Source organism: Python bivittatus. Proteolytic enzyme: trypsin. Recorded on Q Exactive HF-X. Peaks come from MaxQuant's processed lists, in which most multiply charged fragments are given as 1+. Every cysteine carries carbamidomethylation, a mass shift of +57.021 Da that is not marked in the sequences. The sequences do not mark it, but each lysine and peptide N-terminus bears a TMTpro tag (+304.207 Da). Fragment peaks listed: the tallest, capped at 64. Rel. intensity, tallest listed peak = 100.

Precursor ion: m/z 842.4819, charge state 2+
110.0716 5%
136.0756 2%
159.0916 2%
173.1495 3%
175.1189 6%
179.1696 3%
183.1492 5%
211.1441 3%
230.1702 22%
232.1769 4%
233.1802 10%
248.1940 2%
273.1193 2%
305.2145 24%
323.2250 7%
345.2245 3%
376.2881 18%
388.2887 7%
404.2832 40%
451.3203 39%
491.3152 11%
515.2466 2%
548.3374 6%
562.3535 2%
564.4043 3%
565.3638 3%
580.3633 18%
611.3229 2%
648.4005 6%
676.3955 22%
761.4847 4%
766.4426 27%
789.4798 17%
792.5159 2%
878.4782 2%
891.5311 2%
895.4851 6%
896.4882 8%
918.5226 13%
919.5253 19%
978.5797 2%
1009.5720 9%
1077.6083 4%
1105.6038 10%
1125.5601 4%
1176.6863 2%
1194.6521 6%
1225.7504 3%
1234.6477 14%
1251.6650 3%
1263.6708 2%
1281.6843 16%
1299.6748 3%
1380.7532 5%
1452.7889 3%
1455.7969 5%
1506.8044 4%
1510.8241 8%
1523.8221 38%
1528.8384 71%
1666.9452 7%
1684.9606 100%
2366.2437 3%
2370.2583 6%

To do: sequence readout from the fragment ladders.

Precursor at m/z 842.4819 and 2+, hence neutral mass 1682.949 Da.

y series read C-terminus first; origin at water plus a proton (19.018):
y1 451.3203: +432.3025 = K(+304.21)
y2 580.3633: +129.0430 = E
y3 766.4426: +186.0793 = W
y4 895.4851: +129.0425 = E
Last y ion to whole peptide (MH+): 788.47 = a gap (residues unknown)

b ladder from the N-terminus, baseline proton = 1.007:
b1 404.2832: +403.2759 = V with the terminal +304.21
b2 491.3152: +87.0320 = S
b3 548.3374: +57.0222 = G
b4 676.3955: +128.0581 = Q
b5 789.4798: +113.0843 = L/I
b6 918.5226: +129.0428 = E
From: last b ion; to: whole peptide (MH+ - H2O); difference: 747.42 = a gap (residues unknown)

Peptide matched to the spectrum: VSGQLEWEK, computed mass 1682.949 Da. The masses do not tell L from I, so that choice is not read from the ladders.

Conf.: 99%
Matched peaks: {"y1": 451.3203, "y2": 580.3633, "y3": 766.4426, "y4": 895.4851, "b1": 404.2832, "b2": 491.3152, "b3": 548.3374, "b4": 676.3955, "b5": 789.4798, "b6": 918.5226, "y2-H2O": 562.3535, "a1": 376.2881, "a4": 648.4005, "a5": 761.4847, "int SGQ": 273.1193, "imm. W": 159.0916, "cleaved tag": 305.2145}